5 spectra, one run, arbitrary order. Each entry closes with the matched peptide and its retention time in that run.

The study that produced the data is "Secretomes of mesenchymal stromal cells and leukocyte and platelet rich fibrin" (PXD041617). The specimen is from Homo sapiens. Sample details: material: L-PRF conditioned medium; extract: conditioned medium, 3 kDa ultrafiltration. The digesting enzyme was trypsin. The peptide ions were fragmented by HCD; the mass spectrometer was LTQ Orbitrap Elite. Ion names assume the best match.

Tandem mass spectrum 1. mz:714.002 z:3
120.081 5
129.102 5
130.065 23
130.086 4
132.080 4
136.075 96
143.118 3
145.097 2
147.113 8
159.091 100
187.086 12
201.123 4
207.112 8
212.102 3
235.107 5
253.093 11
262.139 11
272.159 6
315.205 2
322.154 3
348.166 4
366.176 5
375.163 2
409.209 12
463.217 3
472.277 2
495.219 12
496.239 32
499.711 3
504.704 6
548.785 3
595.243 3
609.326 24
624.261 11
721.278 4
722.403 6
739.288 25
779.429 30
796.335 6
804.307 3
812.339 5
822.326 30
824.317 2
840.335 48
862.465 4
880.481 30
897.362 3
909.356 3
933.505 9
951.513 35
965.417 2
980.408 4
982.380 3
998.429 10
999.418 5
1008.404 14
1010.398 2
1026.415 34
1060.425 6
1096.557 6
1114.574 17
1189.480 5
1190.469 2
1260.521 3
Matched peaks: 147.11 [y1]; 262.14 [y2]; 409.21 [y3]; 496.24 [y4]; 609.33 [y5]; 722.40 [y6]; 779.43 [y7]; 880.48 [y8]; 951.51 [y9]; 1114.57 [y10]; 253.09 [b2]; 366.18 [b3]; 495.22 [b4]; 624.26 [b5]; 739.29 [b6]; 840.34 [b7]; 1026.42 [b8]; 1189.48 [b9]; 595.24 [b9^2]; 1260.52 [b10]; 129.10 [y1-H2O]; 130.09 [y1-NH3]; 862.47 [y8-H2O]; 933.51 [y9-H2O]; 1096.56 [y10-H2O]; 548.79 [y10-H2O^2]; 348.17 [b3-H2O]; 721.28 [b6-H2O]; 822.33 [b7-H2O]; 1008.40 [b8-H2O]; 504.70 [b8-H2O^2]; 812.34 [a7]; 201.12 [LS internal]; 207.11 [YA-CO internal]; 235.11 [YA internal]; 272.16 [TGI internal]; 463.22 [LSFD internal]; 120.08 [F immonium]; 136.08 [Y immonium]; 159.09 [W immonium]
Leading candidate: HDLEEDTWYATGILSFDK, very strong
RT: 129.2 min

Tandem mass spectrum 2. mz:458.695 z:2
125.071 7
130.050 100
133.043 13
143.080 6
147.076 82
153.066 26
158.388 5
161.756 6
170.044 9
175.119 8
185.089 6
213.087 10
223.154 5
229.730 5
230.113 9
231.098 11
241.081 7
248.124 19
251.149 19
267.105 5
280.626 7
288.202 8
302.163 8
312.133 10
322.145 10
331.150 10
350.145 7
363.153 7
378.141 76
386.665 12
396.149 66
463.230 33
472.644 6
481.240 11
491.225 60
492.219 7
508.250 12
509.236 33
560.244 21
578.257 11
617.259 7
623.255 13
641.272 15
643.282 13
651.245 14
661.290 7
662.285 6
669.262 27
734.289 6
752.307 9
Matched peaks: 147.08 [y1]; 248.12 [y2]; 396.15 [b3]; 509.24 [b4]; 669.26 [b5]; 130.05 [y1-NH3]; 230.11 [y2-H2O]; 641.27 [y5-NH3]; 241.08 [b2-H2O]; 378.14 [b3-H2O]; 491.23 [b4-H2O]; 651.25 [b5-H2O]; 752.31 [b6-H2O]; 231.10 [a2]; 481.24 [a4]; 223.15 [HL-CO internal]; 251.15 [HL internal]; 133.04 [C(cam) immonium]
Leading candidate: EEHLC(+57.02)TQ, strong
RT: 21.8 min

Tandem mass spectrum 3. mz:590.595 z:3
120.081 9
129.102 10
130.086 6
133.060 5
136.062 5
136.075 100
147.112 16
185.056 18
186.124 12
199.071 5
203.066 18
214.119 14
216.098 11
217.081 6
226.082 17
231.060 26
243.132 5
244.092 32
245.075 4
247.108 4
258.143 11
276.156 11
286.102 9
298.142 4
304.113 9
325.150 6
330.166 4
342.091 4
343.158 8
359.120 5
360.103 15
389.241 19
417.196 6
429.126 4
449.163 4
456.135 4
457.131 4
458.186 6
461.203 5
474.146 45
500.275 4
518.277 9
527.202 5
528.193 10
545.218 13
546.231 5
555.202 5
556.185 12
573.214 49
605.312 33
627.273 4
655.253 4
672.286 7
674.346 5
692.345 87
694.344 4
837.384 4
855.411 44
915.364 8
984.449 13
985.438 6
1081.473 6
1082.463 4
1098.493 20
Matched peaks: 147.11 [y1]; 276.16 [y2]; 389.24 [y3]; 518.28 [y4]; 605.31 [y5]; 692.35 [y6]; 855.41 [y7]; 984.45 [y8]; 1098.49 [y9]; 231.06 [b2]; 360.10 [b3]; 474.15 [b4]; 573.21 [b5]; 672.29 [b6]; 915.36 [b8]; 129.10 [y1-H2O]; 130.09 [y1-NH3]; 258.14 [y2-H2O]; 500.28 [y4-H2O]; 1081.47 [y9-NH3]; 342.09 [b3-H2O]; 456.14 [b4-H2O]; 555.20 [b5-H2O]; 556.19 [b5-NH3]; 655.25 [b6-NH3]; 203.07 [a2]; 545.22 [a5]; 186.12 [NV-CO internal]; 199.07 [SE-H2O internal]; 214.12 [NV internal]; 216.10 [EN-CO internal]; 217.08 [SE internal]; 226.08 [EN-H2O internal]; 243.13 [EL internal]; 244.09 [EN internal]; 245.08 [N(+0.98)E internal]; 286.10 [SSE-H2O internal]; 304.11 [SSE internal]; 325.15 [ENV-H2O internal]; 330.17 [SEL internal]; 343.16 [ENV internal]; 359.12 [N(+0.98)EN internal]; 417.20 [SSEL internal]; 458.19 [N(+0.98)ENV internal]; 136.08 [Y immonium]
Leading candidate: DN(+0.98)ENVVNEYSSELEK, very strong
RT: 85.6 min

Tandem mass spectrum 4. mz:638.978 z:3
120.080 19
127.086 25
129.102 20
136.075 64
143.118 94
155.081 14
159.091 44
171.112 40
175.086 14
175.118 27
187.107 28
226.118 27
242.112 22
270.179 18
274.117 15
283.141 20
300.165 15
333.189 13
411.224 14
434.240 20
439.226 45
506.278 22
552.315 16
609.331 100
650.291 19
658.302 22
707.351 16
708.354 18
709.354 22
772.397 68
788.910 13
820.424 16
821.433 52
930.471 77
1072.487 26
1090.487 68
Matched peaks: 175.12 [y1]; 439.23 [y3]; 552.32 [y4]; 609.33 [y5]; 772.40 [y6]; 930.47 [y8]; 1090.49 [y9]; 658.30 [y11^2]; 171.11 [b2]; 270.18 [b3]; 1072.49 [y9-H2O]; 143.12 [a2]; 127.09 [GP-CO internal]; 155.08 [GP internal]; 187.11 [VS internal]; 226.12 [PQ internal]; 274.12 [SW internal]; 136.08 [Y immonium]; 159.09 [W immonium]
Leading candidate: GLVSWGPQC(+57.02)GTYGLYTR, very strong
RT: 104.3 min

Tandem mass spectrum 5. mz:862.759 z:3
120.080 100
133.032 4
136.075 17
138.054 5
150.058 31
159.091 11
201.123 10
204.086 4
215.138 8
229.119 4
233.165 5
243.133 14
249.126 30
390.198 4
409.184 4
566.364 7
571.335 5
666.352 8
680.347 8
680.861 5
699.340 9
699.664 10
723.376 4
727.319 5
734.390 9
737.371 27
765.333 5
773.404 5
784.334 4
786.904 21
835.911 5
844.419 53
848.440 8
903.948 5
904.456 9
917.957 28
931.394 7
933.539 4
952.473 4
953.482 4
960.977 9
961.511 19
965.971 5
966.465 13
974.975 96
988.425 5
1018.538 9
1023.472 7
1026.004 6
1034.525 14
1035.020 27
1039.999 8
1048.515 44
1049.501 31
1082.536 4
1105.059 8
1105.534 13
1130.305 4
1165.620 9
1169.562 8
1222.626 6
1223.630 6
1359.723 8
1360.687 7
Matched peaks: 150.06 [y1]; 249.13 [y2]; 571.34 [b5]; 734.39 [b6]; 848.44 [b7]; 961.51 [b8]; 1018.54 [b9]; 1165.62 [b10]; 1222.63 [b11]; 1359.72 [b12]; 680.35 [b12^2]; 737.37 [b13^2]; 786.90 [b14^2]; 844.42 [b15^2]; 917.96 [b16^2]; 974.98 [b17^2]; 1048.52 [b18^2]; 1105.06 [b19^2]; 1169.56 [b20^2]; 835.91 [b15-NH3^2]; 965.97 [b17-H2O^2]; 966.47 [b17-NH3^2]; 1040.00 [b18-NH3^2]; 201.12 [EV-CO internal]; 215.14 [LE-CO internal]; 229.12 [EV internal]; 243.13 [LE internal]; 409.18 [FNF internal]; 120.08 [F immonium]; 136.08 [Y immonium]; 1223.63 [b11 iso1]
Leading candidate: GRFPLYNLGFGHNVDFNFLEVM, very strong
RT: 154.5 min